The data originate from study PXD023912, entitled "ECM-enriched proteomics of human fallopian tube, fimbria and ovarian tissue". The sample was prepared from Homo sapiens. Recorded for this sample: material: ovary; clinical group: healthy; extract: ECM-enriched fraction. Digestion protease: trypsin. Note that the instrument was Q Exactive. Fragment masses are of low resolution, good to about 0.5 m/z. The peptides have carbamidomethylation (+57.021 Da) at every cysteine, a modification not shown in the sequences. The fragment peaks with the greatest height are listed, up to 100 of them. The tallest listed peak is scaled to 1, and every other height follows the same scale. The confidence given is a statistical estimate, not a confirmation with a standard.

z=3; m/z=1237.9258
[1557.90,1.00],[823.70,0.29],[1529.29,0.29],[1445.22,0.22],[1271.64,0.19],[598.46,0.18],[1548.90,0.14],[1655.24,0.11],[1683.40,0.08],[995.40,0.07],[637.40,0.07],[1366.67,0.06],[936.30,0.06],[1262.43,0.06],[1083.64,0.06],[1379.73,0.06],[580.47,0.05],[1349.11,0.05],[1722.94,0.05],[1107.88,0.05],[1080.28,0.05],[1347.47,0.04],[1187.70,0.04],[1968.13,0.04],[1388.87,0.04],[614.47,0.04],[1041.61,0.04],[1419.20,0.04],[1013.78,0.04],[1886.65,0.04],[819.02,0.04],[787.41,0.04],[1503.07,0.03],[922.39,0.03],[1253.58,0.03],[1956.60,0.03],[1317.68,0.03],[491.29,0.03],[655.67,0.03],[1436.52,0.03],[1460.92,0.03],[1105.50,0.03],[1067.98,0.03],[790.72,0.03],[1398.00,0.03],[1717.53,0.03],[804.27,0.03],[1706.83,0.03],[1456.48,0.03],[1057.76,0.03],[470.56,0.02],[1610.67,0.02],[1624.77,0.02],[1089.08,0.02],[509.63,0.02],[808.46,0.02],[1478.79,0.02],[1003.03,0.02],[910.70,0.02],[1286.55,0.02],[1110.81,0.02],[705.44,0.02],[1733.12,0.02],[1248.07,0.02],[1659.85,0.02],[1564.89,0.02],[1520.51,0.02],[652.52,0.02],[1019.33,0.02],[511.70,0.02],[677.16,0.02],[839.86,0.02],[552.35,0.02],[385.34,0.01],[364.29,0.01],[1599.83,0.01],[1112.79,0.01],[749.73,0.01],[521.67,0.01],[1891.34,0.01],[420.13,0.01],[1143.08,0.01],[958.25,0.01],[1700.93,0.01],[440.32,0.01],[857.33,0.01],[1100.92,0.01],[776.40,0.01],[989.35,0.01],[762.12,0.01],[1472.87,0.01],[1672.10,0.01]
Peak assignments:
823.70  y7
1083.64  y9 +FL
1317.68  y11 +FS
790.72  y13++ +FD
819.02  y14++ +G
1080.28  y20++
1262.43  y24++
1347.47  y26++ +P(+15.99)G
1529.29  y30++
922.39  b11
1286.55  b15
1271.64  b28++
1388.87  b30++ +SF
1445.22  b31++ +L
1655.24  b35++
637.40  b8-H2O
1379.73  b30-H2O++
598.46  y5 or b7
1548.90  b33-H2O++ or y31-H2O++
1557.90  y31++ or b33++
Best match: TGDAGPVGP(+15.99)PGPP(+15.99)GPP(+15.99)GPPGP(+15.99)PSAGFDFSFLPQPPQEK
Confidence: long shot
Lower-ranked matches: TGDAGPVGP(+15.99)PGPP(+15.99)GP(+15.99)PGPP(+15.99)GPPSAGFDFSFLPQPPQEK [long shot]
Too few site-determining ions to place the modification firmly.